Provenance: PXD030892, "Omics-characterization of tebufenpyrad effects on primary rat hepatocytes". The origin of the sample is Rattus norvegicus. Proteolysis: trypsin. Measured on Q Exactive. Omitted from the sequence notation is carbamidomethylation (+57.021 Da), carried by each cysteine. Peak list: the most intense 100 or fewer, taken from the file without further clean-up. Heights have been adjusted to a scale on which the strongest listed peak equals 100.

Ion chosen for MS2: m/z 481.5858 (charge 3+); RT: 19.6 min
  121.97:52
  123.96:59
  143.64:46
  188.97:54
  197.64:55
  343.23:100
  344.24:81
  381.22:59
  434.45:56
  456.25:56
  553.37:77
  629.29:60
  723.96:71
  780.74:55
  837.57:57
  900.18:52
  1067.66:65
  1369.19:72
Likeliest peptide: QRDQTCTPIPVK
Probability correct: 0.90
PTMs: only the fixed ones; Molecular formula: C60H103N19O20S; Monoisotopic mass: 1441.7347 Da; Mass error: +0.6 ppm; Intensity explained: 21%; Bonds covered: 3 of 11; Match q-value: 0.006; Protein match: Dihydropyrimidinase (Dpys, Q63150); Residues: 478-489; Species: Rattus norvegicus; Measured neutral mass: 1441.736 Da
Interpreted peaks: 343.23 = y3, 553.37 = y5, 629.29 = b5